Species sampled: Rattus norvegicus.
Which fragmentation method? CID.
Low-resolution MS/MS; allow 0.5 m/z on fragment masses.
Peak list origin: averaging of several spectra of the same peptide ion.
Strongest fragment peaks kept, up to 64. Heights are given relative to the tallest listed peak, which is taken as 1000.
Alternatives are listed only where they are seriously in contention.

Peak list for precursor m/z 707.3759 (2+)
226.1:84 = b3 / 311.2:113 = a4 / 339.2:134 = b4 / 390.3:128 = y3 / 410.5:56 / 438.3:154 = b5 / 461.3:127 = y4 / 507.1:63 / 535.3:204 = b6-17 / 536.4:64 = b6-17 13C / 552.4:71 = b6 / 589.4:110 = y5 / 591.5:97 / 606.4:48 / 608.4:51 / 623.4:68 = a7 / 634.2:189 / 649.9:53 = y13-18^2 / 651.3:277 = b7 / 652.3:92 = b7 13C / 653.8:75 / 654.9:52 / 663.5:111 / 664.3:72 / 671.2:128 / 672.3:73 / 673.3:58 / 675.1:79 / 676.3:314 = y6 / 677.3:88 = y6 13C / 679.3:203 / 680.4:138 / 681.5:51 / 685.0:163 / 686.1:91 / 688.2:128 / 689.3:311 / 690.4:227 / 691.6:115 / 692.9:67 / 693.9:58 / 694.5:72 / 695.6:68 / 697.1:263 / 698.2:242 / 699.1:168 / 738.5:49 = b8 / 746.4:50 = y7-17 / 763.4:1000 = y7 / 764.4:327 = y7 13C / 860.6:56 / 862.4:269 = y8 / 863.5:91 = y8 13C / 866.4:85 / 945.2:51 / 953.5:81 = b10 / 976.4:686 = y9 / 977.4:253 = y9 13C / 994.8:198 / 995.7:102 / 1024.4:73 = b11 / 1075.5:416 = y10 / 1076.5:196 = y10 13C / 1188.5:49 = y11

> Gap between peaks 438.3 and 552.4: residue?
Gap of 114.1 observed, consistent with residue mass 114.0 for asparagine (N).

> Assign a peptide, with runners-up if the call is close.
PGAIVNVSSQASQR - 0.99

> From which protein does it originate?
L-xylulose reductase (Dcxr, Q920P0), residues 128 to 141.

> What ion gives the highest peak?
Assignment for m/z 763.4: y7, i.e. the last 7 residues (SSQASQR), charge 1+.

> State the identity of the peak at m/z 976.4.
m/z 976.4 is labelled y9, which refers to the last 9 residues (NVSSQASQR), charge 1+.